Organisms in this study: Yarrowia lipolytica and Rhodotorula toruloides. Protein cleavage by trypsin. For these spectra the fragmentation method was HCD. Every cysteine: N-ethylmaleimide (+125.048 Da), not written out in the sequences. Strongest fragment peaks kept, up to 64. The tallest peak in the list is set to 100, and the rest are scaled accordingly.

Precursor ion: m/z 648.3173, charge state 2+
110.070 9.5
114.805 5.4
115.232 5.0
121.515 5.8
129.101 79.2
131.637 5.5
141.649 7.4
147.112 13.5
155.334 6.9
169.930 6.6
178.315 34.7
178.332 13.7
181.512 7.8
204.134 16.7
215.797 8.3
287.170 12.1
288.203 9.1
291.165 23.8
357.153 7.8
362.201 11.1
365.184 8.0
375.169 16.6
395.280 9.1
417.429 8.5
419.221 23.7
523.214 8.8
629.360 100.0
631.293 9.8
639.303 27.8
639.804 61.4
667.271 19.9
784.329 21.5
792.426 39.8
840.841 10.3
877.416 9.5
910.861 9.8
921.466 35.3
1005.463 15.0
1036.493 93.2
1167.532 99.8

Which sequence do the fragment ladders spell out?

The precursor m/z of 648.3173 at charge 2+ translates to a neutral mass of 1294.620 Da.

y ladder (C-terminus first), start = water + proton (19.018):
y1 147.112: +128.094 = K
y2 204.134: +57.022 = G
y3 291.165: +87.031 = S
y4 362.201: +71.036 = A
y5 419.221: +57.020 = G
y7 629.360: +210.139 = a gap that could be L/I + P
y8 792.426: +163.066 = Y
y9 921.466: +129.040 = E
y10 1036.493: +115.027 = D
y11 1167.532: +131.039 = M
Gap from the last y ion to MH+: 128.10 = K

The b-ion series, read from the N-terminus, with a start of 1.007 (one proton):
b? 375.169: +374.162 = an open gap
b? 667.271: +292.102 = a gap that could be E + Y
b? 877.416: +210.145 = a gap that could be L/I + P
b? 1005.463: +128.047 = a gap that could be Q, or A + G
MH+ less water exceeds the last b ion by 272.15, corresponding to an open gap

Result: KMDEY(210.145 Da)GASGK, incomplete where a mass is shown.

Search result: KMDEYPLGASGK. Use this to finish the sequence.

PL accounts for the 210.145 gap (calc. 210.137).
The peptide's calculated mass is 1294.623 Da.

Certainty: 99%
Fragment matches:
y1 +K	147.112
y2 +G	204.134
y3 +S	291.165
y4 +A	362.201
y5 +G	419.221
y7 +PL	629.360
y8 +Y	792.426
y9 +E	921.466
y10 +D	1036.493
y11 +M	1167.532
b3 +KMD	375.169
b5 +EY	667.271
b7 +PL	877.416
b9 +GA	1005.463
y1-H2O	129.101
b3-H2O	357.153
parent-H2O++	639.303
parent-NH3++	639.804